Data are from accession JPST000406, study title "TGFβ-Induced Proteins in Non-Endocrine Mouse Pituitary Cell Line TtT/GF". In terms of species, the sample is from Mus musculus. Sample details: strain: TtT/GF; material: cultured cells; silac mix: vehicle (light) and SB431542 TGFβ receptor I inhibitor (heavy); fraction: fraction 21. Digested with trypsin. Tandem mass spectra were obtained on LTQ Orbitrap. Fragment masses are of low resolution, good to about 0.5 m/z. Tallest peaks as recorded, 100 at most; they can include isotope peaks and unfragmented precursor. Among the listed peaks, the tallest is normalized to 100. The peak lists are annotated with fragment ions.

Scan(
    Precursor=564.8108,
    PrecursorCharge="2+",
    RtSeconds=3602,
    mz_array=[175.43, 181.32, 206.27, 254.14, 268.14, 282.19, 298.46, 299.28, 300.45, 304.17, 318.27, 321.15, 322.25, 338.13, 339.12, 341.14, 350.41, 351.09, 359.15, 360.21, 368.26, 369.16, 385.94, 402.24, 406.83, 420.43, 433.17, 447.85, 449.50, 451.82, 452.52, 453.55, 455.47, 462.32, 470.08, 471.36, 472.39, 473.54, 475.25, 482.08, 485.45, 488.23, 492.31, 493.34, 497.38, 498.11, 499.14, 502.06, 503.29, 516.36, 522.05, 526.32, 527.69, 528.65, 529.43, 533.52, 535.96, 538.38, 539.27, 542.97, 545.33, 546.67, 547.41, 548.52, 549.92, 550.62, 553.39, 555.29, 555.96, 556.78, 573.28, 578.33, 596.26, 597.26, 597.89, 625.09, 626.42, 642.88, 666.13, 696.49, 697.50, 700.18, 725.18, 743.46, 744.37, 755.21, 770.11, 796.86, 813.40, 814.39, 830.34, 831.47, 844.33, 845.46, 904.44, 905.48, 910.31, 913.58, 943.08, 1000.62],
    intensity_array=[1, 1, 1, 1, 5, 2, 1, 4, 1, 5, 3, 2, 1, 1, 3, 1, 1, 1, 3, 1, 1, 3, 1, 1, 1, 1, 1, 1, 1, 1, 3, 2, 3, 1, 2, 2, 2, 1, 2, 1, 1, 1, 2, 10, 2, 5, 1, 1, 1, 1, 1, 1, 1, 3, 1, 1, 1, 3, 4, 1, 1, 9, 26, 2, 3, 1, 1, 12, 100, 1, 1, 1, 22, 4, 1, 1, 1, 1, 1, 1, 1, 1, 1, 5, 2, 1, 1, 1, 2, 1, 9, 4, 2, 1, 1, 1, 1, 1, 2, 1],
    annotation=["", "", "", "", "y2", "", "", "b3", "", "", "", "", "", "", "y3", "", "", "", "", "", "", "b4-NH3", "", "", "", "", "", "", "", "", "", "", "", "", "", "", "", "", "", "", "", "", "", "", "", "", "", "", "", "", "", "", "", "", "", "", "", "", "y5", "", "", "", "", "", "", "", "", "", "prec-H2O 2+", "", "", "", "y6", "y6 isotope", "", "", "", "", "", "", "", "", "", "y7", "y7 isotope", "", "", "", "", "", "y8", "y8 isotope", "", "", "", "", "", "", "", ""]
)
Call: QGLSFGSLASR[Label:13C(6)] (very strong)
Modified residues: a heavy SILAC label on R11
Molecular formula: C42[13C]6H79N15O16
Theoretical neutral mass: 1127.6031 Da
Explained intensity: 50%
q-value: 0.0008
Protein's organism: Mus musculus